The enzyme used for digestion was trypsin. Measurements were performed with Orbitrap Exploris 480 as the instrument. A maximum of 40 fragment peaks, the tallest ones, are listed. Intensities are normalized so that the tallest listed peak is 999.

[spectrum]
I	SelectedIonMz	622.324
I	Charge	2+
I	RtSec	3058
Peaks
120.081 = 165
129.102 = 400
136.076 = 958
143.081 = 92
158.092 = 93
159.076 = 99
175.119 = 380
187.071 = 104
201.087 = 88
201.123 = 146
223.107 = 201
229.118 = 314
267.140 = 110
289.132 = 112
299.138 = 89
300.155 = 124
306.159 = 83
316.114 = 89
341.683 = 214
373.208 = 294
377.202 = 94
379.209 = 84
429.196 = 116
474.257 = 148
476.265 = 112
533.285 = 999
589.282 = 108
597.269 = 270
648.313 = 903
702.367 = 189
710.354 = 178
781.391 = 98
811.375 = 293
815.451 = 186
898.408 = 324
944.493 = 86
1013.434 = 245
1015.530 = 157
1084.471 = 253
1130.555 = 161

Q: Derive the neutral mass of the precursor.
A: (m/z − 1.00728) × 2 = 1242.633 Da.

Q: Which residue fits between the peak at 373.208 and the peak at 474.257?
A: The peaks are 101.049 apart, matching threonine (T) with residue mass 101.048.

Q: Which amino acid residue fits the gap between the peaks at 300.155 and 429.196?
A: The residue matching the gap of 129.041 is glutamate (E), residue mass 129.043.

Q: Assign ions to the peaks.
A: y1-H2O = 129.10; b2 = 229.12; y3 = 373.21; y6 = 702.37; y7 = 815.45; y10 = 1130.56; y9 = 1015.53; y4 = 474.26; a2 = 201.12; b3 = 300.16; b4 = 429.20; y5 = 589.28; internal DAE = 316.11; y8 = 944.49

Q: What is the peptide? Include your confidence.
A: IDAEIIDTPEK
Probability correct: 0.99
Runners-up: -
Looks chimeric with: TGKYM[+15.9949]IAADSYDGGLMR/3 at m/z 622.29, with b2 = 159.08; y1 = 175.12; y2 = 306.16; y4 = 476.27; y5 = 533.29; b5 = 597.27; y6 = 648.31; b6 = 710.35; b7 = 781.39; y7 = 811.38; y8 = 898.41; y9 = 1013.43; y10 = 1084.47